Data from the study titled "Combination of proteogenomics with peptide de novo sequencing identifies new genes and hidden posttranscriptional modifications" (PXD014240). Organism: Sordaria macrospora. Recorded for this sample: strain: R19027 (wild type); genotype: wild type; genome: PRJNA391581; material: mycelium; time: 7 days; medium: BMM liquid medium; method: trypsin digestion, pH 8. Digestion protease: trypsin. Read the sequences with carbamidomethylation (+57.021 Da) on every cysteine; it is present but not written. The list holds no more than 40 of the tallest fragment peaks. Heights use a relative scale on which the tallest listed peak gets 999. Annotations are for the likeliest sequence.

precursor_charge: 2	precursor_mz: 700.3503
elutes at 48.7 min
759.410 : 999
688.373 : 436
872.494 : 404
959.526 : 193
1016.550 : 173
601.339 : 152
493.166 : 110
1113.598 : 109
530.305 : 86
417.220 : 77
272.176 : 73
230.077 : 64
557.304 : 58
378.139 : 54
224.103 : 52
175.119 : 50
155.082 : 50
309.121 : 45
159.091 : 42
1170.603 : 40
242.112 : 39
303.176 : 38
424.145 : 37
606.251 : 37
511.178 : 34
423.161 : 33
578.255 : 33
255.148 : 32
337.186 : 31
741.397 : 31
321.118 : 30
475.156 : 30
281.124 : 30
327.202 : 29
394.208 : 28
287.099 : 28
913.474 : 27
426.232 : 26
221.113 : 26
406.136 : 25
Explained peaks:
  155.082 int. GP
  175.119 y1+
  224.103 int. PGS-H2O
  230.077 b2+
  242.112 int. PGS
  287.099 b3+
  303.176 y3+
  417.220 y4+
  423.161 b5-H2O+
  424.145 b5-NH3+
  426.232 int. PGSIA
  511.178 b6-NH3+
  530.305 y5+
  557.304 y12++
  601.339 y6+
  688.373 y7+
  741.397 y8-H2O+
  759.410 y8+
  872.494 y9+
  959.526 y10+
  1016.550 y11+
  1113.598 y12+
Peptide: DNGPGSIASALNGAR (0.99)
PTMs: none
Molecular formula: C56H94N20O22
Precursor error: +0.6 ppm
Intensity explained: 81%
Bond coverage: 12 of 14
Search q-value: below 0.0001
Protein match: dynamin GTPase (SMACR_08468, A0A8S8ZH50)
Measured neutral mass: 1398.686 Da
Stretches of unproven order: D1-N2, G13-A14